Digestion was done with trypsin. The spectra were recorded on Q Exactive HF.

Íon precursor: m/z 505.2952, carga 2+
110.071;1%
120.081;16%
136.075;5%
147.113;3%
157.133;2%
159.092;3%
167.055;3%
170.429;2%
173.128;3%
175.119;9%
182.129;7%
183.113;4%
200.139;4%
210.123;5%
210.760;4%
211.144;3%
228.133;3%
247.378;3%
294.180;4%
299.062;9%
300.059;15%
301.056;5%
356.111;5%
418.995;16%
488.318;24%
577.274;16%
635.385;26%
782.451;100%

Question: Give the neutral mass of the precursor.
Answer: Subtract 1.00728 from the m/z and multiply the result by 2: 1008.576 Da.

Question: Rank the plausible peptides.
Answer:
1. QVFFSILR	98%

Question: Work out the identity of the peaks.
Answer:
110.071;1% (n/a)
120.081;16% (immonium F)
136.075;5% (n/a)
147.113;3% (n/a)
157.133;2% (n/a)
159.092;3% (n/a)
167.055;3% (n/a)
170.429;2% (n/a)
173.128;3% (n/a)
175.119;9% (y1)
182.129;7% (n/a)
183.113;4% (n/a)
200.139;4% (a2)
210.123;5% (b2-H2O)
210.760;4% (n/a)
211.144;3% (n/a)
228.133;3% (b2)
247.378;3% (n/a)
294.180;4% (n/a)
299.062;9% (n/a)
300.059;15% (n/a)
301.056;5% (n/a)
356.111;5% (n/a)
418.995;16% (n/a)
488.318;24% (y4)
577.274;16% (n/a)
635.385;26% (y5)
782.451;100% (y6)

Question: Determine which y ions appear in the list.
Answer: y1, y4, y5 and y6.

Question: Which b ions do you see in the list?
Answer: b2.

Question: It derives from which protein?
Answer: Phosphoenolpyruvate carboxylase 1 (Ppc1, P81831), residues 38 to 45; the same sequence is also encoded elsewhere (other genes: 1).